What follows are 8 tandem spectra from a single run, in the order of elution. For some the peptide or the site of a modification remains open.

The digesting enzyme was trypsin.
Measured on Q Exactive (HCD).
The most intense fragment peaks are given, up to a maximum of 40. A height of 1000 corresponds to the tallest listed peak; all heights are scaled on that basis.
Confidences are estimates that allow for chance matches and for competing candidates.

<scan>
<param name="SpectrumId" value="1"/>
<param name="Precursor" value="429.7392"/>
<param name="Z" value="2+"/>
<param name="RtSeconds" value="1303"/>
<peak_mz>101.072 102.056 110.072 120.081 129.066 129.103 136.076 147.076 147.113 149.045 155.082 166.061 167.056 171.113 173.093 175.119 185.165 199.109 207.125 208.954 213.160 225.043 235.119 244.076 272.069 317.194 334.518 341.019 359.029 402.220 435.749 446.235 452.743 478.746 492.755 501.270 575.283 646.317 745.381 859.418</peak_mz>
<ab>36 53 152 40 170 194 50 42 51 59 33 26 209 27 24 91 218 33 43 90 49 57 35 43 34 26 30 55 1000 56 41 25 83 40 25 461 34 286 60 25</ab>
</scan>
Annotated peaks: 646.317 is y6, 185.165 is a2, 175.119 is y1, 745.381 is y7, 102.056 is imm. E, 213.160 is b2, 575.283 is y5, 317.194 is y3, 446.235 is y4
Ranking:
#1 IVAEEAAR, probability 95%

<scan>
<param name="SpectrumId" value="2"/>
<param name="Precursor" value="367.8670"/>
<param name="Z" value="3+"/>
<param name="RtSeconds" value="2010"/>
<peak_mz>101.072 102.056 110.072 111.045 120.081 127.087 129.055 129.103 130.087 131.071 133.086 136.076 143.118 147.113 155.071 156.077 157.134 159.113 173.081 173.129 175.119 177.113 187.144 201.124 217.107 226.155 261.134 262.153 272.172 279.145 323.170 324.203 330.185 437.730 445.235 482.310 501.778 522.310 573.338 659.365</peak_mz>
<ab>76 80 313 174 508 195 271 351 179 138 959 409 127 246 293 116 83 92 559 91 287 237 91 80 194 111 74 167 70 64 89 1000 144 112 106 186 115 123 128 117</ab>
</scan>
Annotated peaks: 120.081 is imm. F, 110.072 is imm. H, 175.119 is y1, 330.185 is y5^2, 522.310 is y4, 659.365 is y5, 437.730 is y7^2, 101.072 is imm. Q
Ranking:
#1 GGLSQHFVTR, probability 75%

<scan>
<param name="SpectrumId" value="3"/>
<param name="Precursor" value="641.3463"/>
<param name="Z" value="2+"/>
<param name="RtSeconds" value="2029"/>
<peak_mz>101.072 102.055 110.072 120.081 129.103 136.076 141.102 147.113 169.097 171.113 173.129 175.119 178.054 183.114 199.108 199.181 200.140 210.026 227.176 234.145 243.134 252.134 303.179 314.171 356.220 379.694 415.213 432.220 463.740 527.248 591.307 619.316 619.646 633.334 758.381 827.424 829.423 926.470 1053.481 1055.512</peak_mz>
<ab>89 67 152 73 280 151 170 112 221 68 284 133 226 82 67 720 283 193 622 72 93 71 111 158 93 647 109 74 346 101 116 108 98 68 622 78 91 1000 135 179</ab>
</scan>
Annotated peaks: 926.470 is y8, 199.181 is a2, 379.694 is y6^2, 227.176 is b2, 758.381 is y6, 463.740 is y8^2, 169.097 is internal PA, 1055.512 is y9, 141.102 is internal PA-28, 175.119 is y1, 303.179 is y2, 415.213 is y7^2, 243.134 is internal LE, 356.220 is b3, 829.423 is y7, 101.072 is imm. Q, 432.220 is y3, 171.113 is internal PT-28, 199.108 is internal PT, 102.055 is imm. E
Ranking:
#1 LLEPAPTQEQR, probability 99%

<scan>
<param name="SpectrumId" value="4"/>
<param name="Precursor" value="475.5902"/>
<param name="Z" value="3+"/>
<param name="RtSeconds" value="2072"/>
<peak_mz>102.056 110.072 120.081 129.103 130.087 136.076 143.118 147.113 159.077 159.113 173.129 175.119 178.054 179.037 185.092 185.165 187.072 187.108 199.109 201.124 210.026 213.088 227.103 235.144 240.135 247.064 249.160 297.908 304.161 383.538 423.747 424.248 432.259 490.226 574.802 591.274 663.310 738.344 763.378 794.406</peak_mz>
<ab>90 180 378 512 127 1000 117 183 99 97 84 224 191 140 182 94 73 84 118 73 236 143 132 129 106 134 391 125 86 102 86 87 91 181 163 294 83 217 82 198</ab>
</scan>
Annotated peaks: 136.076 is imm. Y, 129.103 is y1-18, 249.160 is a2, 794.406 is y7, 147.113 is y1, 574.802 is y10^2, 130.087 is y1-17, 383.538 is y10^3, 102.056 is imm. E
Ranking:
#1 YLPEKPNVYSSK, probability 70%

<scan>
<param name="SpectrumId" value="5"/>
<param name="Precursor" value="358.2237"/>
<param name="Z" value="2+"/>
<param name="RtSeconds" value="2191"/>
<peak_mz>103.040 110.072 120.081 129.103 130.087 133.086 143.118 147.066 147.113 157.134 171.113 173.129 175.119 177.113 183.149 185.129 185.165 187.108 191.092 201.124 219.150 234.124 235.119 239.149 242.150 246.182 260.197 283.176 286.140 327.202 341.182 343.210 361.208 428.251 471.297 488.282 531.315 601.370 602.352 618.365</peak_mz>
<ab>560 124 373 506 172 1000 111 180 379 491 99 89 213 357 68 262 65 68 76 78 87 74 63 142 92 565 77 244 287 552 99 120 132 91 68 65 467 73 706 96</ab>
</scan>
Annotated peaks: 602.352 is y6, 246.182 is y2, 129.103 is y1-18, 157.134 is a2, 531.315 is y5, 147.113 is y1, 286.140 is internal GLD, 185.129 is b2, 130.087 is y1-17, 361.208 is y3, 242.150 is b3
Ranking:
#1 IAGLDVK, probability 95%

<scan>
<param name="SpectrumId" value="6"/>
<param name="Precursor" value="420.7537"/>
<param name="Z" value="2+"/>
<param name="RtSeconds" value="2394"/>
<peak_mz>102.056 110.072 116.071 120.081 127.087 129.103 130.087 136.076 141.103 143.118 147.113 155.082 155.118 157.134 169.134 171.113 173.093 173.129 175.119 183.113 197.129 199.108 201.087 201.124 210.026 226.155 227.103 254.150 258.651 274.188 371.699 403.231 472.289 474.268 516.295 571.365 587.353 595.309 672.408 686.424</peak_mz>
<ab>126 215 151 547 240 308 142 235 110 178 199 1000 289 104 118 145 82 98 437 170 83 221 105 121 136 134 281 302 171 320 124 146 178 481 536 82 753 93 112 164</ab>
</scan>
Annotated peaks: none made
Ranking: unidentified

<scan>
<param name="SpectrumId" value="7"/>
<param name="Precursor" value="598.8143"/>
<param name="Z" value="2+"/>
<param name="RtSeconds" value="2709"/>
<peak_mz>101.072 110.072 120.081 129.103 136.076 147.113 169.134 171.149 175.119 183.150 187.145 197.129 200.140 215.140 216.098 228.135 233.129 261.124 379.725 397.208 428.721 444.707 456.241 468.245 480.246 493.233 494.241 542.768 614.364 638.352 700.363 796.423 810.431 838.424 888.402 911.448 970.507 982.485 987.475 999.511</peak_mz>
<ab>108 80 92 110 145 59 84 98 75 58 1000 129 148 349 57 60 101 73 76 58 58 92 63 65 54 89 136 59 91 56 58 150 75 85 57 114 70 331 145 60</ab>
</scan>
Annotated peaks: 187.145 is a2, 215.140 is b2, 982.485 is y10, 796.423 is y8, 136.076 is imm. Y, 197.129 is b2-18, 911.448 is y9, 129.103 is y1-18, 468.245 is y4, 147.113 is y1, 397.208 is y3, 216.098 is internal GTG, 638.352 is y6
Ranking:
#1 TLADGTGLASYK, probability 99%

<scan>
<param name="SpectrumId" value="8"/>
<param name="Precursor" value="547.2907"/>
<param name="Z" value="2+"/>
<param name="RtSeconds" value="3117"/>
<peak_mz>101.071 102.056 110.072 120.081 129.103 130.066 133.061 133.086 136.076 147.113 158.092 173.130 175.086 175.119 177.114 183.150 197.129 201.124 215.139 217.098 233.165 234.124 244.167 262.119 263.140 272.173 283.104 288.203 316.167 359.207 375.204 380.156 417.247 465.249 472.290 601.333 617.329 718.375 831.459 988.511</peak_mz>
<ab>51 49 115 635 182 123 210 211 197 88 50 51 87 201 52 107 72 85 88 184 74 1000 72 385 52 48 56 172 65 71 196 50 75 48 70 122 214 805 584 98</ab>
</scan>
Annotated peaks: 175.119 is y1, 601.333 is y5, 359.207 is y3, 472.290 is y4, 283.104 is b3, 101.071 is imm. Q, 158.092 is y1-17, 380.156 is b4, 102.056 is imm. E, 272.173 is y2
Ranking:
#1 (-17.03)-QGNPIELSPR, probability 90%
Probably co-isolated: NFITAEELR (2+, m/z 546.79): 262.119 is b2, 288.203 is y2, 375.204 is b3, 417.247 is y3, 617.329 is y5, 718.375 is y6, 831.459 is y7